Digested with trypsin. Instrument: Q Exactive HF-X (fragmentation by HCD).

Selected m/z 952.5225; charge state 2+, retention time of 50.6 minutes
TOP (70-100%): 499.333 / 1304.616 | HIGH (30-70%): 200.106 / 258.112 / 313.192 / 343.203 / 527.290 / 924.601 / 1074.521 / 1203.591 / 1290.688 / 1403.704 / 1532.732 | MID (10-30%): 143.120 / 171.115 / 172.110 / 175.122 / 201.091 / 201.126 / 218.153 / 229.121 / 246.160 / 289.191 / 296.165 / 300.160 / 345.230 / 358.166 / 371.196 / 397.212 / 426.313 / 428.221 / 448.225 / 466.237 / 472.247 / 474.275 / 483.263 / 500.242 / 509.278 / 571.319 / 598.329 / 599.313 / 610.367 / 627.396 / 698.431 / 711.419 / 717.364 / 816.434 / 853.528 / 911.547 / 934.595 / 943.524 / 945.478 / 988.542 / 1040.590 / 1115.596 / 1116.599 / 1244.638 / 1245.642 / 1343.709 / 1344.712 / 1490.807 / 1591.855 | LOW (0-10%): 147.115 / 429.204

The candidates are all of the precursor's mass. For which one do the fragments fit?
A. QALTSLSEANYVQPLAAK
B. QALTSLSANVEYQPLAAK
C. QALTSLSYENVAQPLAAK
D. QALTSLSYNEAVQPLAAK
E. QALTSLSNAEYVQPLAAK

It's C: QALTSLSYENVAQPLAAK. Series b and y, matched ions: 9 for A, 9 for B, 12 for C, 10 for D and 9 for E.

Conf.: 0.99
Peak identities:
y1	147.115
y2	218.153
y3	289.191
y5	499.333
y6	627.396
y7	698.431
y9	911.547
y10	1040.590
y12	1290.688
y14	1490.807
y15	1591.855
b2	200.106
b3	313.192
y2-NH3	201.126
y6-NH3	610.367
b3-NH3	296.165
b4-NH3	397.212
b5-H2O	483.263
a2	172.110
parent-H2O^2+	943.524
Apparently also in the isolation window: AEGIEVTEEEVNEEVAR (2+, m/z 951.96): y1 175.122, b2 201.091, y2 246.160, b3 258.112, y3 345.230, b4 371.196, y4 474.275, b5 500.242, b6 599.313, y6 717.364, y7 816.434, y8 945.478, y9 1074.521, y11 1304.616, y13 1532.732